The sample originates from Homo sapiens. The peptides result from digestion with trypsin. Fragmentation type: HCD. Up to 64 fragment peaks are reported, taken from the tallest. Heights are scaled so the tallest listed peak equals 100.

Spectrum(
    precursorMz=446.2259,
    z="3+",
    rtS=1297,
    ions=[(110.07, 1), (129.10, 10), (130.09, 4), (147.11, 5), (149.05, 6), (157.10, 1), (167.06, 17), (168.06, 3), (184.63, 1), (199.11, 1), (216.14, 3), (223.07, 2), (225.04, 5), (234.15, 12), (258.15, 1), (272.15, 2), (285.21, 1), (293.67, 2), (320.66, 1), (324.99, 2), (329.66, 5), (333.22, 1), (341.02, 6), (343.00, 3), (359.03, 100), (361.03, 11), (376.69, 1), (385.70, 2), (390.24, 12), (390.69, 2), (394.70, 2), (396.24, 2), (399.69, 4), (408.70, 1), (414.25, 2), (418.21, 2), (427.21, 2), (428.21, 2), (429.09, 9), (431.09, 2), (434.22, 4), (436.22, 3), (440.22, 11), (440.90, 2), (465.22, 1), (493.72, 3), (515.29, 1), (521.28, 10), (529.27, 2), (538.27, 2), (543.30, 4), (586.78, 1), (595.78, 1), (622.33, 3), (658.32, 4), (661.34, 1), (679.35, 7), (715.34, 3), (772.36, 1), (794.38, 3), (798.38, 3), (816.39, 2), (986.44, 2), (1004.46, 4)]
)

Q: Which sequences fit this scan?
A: RKEEN[+0.9840]GTMGVSK
Confidence in the match: almost certain, 99%

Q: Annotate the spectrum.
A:
147.11  y1 +K
234.15  y2 +S
333.22  y3 +V
390.24  y4 +G
521.28  y5 +M
622.33  y6 +T
679.35  y7 +G
794.38  y8 +N[+0.9840]
285.21  b2 +RK
414.25  b3 +E
543.30  b4 +E
272.15  b4++
658.32  b5 +N[+0.9840]
329.66  b5++
715.34  b6 +G
816.39  b7 +T
408.70  b7++
1004.46  b9 +MG
595.78  b11++ +VS
129.10  y1-H2O
130.09  y1-NH3
216.14  y2-H2O
661.34  y7-H2O
396.24  b3-H2O
320.66  b5-H2O++
798.38  b7-H2O
399.69  b7-H2O++
465.22  b8-H2O++
986.44  b9-H2O
493.72  b9-H2O++
586.78  b11-H2O++
515.29  a4
440.22  prec-H2O+++

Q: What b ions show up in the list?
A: b2, b3, b4, b5, b6, b7, b9 and b11.

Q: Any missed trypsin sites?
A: Yes; the enzyme missed 2, after R1 and K2.

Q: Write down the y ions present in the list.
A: y1, y2, y3, y4, y5, y6, y7 and y8.